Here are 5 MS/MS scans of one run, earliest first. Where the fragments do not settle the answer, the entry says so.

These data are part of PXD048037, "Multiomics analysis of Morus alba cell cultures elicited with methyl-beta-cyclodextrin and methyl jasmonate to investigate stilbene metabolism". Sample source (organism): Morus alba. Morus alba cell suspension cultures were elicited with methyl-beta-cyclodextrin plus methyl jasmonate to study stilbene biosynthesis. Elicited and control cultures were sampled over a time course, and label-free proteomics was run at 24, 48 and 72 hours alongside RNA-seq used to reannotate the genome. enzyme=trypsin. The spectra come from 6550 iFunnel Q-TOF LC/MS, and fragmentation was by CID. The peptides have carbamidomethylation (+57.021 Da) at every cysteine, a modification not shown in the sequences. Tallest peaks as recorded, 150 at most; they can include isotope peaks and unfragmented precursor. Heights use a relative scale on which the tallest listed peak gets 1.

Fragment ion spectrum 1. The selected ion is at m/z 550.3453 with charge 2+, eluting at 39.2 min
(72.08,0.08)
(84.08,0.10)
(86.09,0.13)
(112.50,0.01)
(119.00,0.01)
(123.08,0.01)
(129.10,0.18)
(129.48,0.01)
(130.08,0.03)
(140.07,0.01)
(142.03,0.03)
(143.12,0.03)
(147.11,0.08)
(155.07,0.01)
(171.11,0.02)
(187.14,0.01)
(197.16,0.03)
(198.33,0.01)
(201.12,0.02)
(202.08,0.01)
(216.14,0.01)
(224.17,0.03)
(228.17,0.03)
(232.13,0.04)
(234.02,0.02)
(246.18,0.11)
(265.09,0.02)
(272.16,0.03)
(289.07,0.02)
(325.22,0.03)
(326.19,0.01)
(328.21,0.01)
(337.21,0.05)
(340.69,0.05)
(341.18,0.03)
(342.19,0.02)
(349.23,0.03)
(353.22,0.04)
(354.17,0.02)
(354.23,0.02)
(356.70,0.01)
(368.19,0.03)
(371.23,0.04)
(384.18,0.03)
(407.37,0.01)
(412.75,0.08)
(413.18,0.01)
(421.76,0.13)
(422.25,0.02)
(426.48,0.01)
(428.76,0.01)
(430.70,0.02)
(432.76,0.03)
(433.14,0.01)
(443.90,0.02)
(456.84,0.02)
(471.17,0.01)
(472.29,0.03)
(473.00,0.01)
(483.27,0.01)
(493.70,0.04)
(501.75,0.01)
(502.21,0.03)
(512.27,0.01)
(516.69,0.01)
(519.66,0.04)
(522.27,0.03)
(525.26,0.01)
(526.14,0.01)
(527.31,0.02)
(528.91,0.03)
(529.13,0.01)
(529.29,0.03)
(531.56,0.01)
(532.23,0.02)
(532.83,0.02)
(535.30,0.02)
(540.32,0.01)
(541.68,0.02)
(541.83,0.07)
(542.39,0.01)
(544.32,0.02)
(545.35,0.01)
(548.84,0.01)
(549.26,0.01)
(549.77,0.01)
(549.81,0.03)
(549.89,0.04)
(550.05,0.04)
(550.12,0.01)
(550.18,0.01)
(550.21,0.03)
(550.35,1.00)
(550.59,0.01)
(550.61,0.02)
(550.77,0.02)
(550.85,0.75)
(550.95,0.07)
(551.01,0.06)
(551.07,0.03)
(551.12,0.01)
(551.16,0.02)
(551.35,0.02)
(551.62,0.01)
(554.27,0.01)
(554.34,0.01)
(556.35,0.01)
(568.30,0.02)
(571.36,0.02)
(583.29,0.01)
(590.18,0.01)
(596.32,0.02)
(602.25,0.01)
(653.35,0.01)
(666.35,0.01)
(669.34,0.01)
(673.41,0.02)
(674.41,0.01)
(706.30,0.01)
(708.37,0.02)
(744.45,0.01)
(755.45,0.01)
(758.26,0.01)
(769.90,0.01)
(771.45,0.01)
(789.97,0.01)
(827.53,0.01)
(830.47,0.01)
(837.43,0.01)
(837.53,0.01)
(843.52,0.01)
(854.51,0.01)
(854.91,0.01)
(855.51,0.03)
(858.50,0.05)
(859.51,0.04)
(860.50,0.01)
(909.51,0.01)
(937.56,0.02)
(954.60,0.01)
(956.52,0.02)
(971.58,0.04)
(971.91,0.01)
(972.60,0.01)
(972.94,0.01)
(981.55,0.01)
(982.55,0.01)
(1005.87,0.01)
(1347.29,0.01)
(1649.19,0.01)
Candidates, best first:
1. KVVDK[+43.0058]AAVVK [tentative, 40%]
2. KISNLNAIVK [doubtful, 35%]
Different peptides fit this precursor.
Peak assignments under the best match: 129.10 y1-H2O; 246.18 y2; 84.08 imm. K-NH3; 72.08 imm. V; 147.11 y1; 541.83 p-NH3²⁺; 971.58 y9; 130.08 y1-NH3; 855.51 y8-NH3; 228.17 b2; 755.45 b7; 854.51 b8

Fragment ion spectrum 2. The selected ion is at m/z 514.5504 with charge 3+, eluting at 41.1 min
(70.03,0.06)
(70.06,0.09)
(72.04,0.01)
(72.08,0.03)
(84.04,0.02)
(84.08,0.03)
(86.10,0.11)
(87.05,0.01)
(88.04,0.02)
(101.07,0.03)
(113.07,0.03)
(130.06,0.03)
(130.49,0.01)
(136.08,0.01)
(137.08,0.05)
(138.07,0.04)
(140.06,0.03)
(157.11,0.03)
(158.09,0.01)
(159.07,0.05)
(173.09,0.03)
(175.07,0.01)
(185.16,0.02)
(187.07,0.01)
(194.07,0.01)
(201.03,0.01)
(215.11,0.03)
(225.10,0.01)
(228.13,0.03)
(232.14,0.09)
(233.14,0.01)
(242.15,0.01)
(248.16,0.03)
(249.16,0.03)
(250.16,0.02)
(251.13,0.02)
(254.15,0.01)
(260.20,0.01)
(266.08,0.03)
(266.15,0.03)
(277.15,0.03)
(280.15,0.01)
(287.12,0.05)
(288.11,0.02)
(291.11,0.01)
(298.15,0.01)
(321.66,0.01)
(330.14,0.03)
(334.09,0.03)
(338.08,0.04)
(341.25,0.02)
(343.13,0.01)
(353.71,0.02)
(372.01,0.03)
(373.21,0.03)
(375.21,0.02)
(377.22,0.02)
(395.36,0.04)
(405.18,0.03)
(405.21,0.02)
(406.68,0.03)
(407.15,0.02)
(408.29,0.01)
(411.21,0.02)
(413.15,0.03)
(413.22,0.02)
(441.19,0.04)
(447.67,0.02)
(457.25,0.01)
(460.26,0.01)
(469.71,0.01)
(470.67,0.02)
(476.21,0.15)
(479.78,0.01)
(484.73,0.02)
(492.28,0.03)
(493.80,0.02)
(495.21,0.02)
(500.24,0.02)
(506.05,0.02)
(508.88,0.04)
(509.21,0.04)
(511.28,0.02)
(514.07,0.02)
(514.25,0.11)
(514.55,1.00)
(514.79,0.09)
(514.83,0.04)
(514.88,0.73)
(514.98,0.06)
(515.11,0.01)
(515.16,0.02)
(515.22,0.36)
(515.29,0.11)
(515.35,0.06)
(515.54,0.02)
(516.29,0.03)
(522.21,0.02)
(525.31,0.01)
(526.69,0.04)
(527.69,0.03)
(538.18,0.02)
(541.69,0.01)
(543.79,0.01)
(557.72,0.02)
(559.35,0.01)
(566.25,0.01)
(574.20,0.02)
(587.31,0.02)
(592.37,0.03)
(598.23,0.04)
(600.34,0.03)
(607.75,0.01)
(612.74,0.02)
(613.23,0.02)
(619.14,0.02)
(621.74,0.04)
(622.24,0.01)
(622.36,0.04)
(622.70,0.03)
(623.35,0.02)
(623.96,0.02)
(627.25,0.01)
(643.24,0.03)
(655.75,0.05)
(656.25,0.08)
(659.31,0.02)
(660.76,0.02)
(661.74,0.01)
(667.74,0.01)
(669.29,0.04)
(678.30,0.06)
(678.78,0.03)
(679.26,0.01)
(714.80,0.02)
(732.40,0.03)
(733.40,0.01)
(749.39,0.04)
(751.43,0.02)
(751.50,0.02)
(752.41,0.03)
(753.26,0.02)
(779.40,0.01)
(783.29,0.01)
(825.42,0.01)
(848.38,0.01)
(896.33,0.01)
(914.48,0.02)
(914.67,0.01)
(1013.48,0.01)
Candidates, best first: no confident match

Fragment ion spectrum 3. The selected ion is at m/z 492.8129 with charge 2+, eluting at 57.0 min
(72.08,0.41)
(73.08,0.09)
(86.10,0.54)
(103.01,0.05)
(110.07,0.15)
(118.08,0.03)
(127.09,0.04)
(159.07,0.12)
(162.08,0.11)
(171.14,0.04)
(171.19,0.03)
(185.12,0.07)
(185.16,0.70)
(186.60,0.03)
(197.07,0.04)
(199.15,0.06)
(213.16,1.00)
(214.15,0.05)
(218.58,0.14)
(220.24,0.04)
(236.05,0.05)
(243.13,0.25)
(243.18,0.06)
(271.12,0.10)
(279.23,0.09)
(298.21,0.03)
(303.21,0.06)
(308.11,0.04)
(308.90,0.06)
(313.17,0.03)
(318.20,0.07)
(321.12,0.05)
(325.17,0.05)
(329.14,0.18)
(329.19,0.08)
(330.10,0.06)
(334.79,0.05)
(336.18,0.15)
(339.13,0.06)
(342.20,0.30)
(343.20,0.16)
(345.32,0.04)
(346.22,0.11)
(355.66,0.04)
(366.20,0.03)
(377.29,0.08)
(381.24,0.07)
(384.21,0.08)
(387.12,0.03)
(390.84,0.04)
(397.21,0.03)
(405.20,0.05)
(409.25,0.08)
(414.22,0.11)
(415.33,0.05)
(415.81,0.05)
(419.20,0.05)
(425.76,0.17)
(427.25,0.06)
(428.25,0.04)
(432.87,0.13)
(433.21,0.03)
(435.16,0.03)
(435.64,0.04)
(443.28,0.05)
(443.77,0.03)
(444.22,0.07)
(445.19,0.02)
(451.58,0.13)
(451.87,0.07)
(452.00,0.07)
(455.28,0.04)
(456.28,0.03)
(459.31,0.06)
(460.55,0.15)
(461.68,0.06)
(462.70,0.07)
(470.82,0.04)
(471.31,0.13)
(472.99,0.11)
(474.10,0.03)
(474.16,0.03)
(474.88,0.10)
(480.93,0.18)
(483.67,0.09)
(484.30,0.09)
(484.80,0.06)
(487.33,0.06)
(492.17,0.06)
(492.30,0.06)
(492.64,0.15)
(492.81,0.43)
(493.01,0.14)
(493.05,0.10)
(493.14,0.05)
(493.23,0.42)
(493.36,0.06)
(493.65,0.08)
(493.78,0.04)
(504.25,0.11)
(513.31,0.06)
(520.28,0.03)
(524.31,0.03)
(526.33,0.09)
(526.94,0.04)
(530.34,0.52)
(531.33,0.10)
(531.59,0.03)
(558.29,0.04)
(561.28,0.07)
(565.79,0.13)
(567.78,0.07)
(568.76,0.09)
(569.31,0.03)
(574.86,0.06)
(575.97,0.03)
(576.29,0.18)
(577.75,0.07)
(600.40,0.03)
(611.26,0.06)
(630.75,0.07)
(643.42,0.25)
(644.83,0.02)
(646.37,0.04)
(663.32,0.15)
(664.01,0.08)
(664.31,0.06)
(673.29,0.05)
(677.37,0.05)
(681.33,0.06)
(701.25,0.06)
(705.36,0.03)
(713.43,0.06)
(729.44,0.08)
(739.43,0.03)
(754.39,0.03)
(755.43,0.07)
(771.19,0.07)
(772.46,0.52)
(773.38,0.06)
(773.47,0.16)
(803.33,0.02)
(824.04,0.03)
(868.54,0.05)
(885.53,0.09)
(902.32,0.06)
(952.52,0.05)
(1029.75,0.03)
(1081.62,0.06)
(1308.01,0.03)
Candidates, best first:
1. VLELALK[+43.0058]R [fairly confident, 90%]
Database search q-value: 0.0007 | Stretches of unproven order: K7-R8
Peak assignments: 213.16 b2; 185.16 a2; 86.10 imm. L/I; 772.46 y6; 530.34 y4; 72.08 imm. V; 342.20 b3; 643.42 y5; 773.47 y6 isotope; 346.22 y2; 885.53 y7; 484.30 p-NH3²⁺; 73.08 imm. V isotope; 526.33 b5; 329.19 y2-NH3; 755.43 y6-NH3; 459.31 y3; 513.31 y4-NH3; 443.28 y7²⁺; 868.54 y7-NH3

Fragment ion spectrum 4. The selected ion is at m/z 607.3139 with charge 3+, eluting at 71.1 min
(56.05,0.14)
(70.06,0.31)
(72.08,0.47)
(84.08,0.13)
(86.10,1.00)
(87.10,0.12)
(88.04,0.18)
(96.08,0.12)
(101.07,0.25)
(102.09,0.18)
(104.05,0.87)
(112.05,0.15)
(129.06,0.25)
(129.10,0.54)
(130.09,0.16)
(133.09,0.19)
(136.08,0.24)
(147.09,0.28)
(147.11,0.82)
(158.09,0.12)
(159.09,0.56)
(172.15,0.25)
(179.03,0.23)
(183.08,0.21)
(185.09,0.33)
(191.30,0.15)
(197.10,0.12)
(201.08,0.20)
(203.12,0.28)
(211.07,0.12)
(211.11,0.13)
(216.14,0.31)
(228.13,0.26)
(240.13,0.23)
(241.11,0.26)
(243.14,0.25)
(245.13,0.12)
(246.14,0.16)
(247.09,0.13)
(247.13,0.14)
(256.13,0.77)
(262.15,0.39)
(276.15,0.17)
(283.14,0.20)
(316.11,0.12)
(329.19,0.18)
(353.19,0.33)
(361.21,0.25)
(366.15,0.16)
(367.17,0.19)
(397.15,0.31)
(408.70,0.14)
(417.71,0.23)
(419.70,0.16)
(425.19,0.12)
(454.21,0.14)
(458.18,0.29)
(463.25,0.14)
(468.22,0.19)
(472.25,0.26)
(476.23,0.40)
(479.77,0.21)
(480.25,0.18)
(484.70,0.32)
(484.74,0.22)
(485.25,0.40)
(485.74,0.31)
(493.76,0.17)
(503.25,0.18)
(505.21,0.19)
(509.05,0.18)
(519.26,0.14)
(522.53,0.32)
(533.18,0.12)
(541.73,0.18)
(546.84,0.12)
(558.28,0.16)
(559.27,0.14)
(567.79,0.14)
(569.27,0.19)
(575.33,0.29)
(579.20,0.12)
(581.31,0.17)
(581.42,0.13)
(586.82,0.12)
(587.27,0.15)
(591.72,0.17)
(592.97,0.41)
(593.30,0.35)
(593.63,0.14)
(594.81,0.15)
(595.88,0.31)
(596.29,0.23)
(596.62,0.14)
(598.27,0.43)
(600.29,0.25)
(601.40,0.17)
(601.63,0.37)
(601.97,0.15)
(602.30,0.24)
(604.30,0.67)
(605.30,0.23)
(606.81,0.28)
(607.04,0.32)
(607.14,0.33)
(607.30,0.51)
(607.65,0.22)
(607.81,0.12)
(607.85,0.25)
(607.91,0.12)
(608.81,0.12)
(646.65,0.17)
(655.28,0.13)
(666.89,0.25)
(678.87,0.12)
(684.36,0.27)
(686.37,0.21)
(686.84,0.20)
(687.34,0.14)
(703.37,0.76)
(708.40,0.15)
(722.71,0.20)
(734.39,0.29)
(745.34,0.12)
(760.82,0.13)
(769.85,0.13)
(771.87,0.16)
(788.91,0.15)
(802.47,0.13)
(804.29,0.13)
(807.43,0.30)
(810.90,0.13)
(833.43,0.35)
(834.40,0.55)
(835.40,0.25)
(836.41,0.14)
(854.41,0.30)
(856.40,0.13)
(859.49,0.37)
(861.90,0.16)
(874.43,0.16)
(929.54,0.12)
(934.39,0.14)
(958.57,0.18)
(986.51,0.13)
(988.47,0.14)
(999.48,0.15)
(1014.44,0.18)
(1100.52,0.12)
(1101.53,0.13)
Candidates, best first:
1. LSKDEIEK[+43.0058]MVQEAEK [fairly confident, 85%]
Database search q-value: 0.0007 | Stretches of unproven order: L1-I6, E12-A13
Peak assignments: 86.10 imm. L/I; 104.05 imm. M; 147.11 y1; 703.37 y6; 604.30 y5; 834.40 y7; 129.10 y1-H2O; 72.08 imm. V; 485.25 b8-NH3²⁺; 476.23 y4; 601.63 p-NH3³⁺; 835.40 y7 isotope; 600.29 b10-NH3²⁺; 605.30 y5 isotope; 417.71 y7²⁺; 686.37 b6; 503.25 y8²⁺; 329.19 y3-H2O; 88.04 imm. D; 276.15 y2; 493.76 b8²⁺; 130.09 y1-NH3; 587.27 y5-NH3; 988.47 y8-NH3; 836.41 y7 2nd isotope; 559.27 y9-NH3²⁺; 567.79 y9²⁺; 408.70 y7-H2O²⁺; 84.08 imm. K-NH3; 986.51 b8; 1101.53 b9-NH3 isotope; 1100.52 b9-NH3; 87.10 imm. L/I isotope

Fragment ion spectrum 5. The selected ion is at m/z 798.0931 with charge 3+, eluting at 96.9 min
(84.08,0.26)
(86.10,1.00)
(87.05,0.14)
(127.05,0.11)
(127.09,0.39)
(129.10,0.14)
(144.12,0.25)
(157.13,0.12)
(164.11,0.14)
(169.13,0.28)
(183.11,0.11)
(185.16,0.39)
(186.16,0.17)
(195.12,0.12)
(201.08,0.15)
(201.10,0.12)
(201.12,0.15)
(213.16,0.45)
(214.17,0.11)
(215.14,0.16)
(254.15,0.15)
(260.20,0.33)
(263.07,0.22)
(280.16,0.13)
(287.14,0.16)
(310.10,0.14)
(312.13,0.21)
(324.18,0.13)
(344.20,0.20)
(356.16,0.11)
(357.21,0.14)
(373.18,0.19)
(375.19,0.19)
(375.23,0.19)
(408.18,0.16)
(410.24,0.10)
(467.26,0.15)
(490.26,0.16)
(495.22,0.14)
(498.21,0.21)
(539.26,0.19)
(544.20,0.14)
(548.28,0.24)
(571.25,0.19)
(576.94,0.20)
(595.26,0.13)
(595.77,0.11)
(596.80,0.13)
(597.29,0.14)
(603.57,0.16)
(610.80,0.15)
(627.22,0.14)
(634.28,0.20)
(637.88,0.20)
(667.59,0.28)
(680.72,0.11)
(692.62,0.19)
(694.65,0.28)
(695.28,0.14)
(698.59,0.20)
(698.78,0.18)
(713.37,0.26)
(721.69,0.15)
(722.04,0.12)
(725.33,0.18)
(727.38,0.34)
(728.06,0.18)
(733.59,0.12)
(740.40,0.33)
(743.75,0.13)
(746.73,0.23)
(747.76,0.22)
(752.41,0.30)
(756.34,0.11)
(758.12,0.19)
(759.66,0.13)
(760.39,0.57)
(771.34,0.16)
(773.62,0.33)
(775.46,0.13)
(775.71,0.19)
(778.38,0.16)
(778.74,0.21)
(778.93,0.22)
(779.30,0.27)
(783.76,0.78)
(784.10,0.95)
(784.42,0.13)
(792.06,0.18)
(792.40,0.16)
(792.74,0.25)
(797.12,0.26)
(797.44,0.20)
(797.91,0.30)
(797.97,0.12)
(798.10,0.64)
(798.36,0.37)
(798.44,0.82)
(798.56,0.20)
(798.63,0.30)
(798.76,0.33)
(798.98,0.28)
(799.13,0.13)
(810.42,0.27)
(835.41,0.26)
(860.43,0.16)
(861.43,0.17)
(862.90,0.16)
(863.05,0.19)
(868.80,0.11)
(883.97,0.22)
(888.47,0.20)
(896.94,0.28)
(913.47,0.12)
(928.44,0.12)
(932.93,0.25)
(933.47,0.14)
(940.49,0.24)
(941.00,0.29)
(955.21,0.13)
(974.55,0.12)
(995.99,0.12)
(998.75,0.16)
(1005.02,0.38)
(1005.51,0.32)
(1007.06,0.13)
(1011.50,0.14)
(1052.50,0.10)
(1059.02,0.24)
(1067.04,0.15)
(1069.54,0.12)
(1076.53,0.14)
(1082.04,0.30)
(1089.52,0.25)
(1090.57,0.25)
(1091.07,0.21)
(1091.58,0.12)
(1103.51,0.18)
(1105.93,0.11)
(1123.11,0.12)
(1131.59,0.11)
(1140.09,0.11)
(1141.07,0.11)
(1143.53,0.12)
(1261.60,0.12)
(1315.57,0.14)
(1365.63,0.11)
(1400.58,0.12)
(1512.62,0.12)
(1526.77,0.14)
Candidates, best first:
1. IVK[+43.0058]ENFDFRPGM[+15.9949]IAINLDLK [doubtful, 30%]
Peak assignments: 86.10 imm. L/I; 798.44 p³⁺ isotope; 798.10 p³⁺; 760.39 y19³⁺; 213.16 b2; 185.16 a2; 1005.02 y17²⁺; 727.38 y18³⁺; 260.20 y2; 1082.04 y18-NH3²⁺; 752.41 y13²⁺; 84.08 imm. K-NH3; 1090.57 y18²⁺; 940.49 y16²⁺; 1091.07 y18²⁺ isotope; 375.23 y3; 1067.04 b18²⁺; 87.05 imm. N; 129.10 y1-H2O; 357.21 y3-H2O; 596.80 b9²⁺; 1091.58 y18²⁺ 2nd isotope; 995.99 y17-H2O²⁺; 1131.59 y19-NH3²⁺; 1140.09 y19²⁺